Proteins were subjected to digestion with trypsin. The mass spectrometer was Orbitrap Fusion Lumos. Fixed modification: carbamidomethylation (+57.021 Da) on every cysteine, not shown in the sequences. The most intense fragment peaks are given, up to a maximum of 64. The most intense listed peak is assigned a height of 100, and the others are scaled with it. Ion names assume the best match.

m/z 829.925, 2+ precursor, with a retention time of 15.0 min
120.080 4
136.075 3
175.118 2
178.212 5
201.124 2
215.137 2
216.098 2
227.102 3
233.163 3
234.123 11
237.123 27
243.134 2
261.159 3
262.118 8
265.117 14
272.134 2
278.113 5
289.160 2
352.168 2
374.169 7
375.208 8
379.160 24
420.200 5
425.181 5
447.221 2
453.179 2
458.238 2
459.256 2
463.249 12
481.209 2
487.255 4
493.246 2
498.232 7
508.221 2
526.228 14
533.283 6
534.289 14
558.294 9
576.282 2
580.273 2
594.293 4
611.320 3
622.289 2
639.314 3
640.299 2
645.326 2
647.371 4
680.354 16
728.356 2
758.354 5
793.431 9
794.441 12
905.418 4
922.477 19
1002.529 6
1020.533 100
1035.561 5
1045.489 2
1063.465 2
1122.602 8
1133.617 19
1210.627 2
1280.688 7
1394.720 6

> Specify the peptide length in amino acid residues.
Residue count: 14.

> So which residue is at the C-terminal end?
Lysine (K)

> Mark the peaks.
y4+ 463.25; y5+ +A 534.29; y6+ +L 647.37; y7+ +F 794.44; y9+ +PE 1020.53; y10+ +L 1133.62; y11+ +F 1280.69; y12+ +N 1394.72; b2+ +TY 265.12; b3+ +N 379.16; b4+ +F 526.23; b5+ +L 639.31; y9-H2O+ 1002.53; b4-H2O+ 508.22; b5-NH3+ 622.29; a2+ 237.12; a4+ 498.23; a5+ 611.32; int PE 227.10; int FL-CO 233.16; int NF-CO 234.12; int FL 261.16; int NF 262.12; int YN 278.11; int PEF 374.17; int YNF 425.18; int FLPE 487.26; int PEFLA 558.29; int PEFLAS 645.33; immonium F 120.08; immonium Y 136.08

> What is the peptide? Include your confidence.
TYNFLPEFLASTQK
ID confidence: 99%

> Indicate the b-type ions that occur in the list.
b2, b3, b4 and b5.

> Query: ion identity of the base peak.
The peak at m/z 1020.533 comes from y9+, that is, the last 9 residues (PEFLASTQK), charge 1+.

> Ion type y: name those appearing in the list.
y4, y5, y6, y7, y9, y10, y11 and y12.